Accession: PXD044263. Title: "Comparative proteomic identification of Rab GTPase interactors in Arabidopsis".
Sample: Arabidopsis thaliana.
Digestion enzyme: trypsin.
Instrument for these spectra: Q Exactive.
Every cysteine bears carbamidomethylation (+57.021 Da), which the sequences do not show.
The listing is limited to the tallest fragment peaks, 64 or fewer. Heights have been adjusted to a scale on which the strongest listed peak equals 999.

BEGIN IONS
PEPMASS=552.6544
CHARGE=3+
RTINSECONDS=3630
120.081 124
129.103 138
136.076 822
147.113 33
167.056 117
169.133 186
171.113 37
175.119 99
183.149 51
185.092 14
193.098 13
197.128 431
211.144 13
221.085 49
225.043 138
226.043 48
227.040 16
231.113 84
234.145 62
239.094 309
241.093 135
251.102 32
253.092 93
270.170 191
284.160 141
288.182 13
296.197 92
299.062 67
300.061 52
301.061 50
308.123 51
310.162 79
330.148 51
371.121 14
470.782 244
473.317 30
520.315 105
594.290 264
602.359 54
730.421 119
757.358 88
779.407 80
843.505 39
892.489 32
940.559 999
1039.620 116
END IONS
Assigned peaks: 175.119 -> y1 +R; 473.317 -> y4 +GIK; 602.359 -> y5 +E; 730.421 -> y6 +Q; 843.505 -> y7 +L; 940.559 -> y8 +P; 470.782 -> y8(2+); 1039.620 -> y9 +V; 520.315 -> y9(2+); 171.113 -> b2 +LG; 169.133 -> PV-CO internal; 183.149 -> PL-CO internal; 185.092 -> SP internal; 197.128 -> PV internal; 211.144 -> PL internal; 251.102 -> YS internal; 284.160 -> SPV internal; 296.197 -> PVV internal; 308.123 -> GYS internal; 136.076 -> Y immonium
Hits: {"LGYSPVVPLQEGIKR": "very strong, 99%"}
Modifications: none | Chemical formula: C76H126N20O21 | Explained intensity: 61% | Backbone bonds with an ion: 8 of 14 | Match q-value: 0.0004 | Neutral mass: 1654.941 Da | Stretches of unproven order: L1-G2, Y3-V6, G12-K14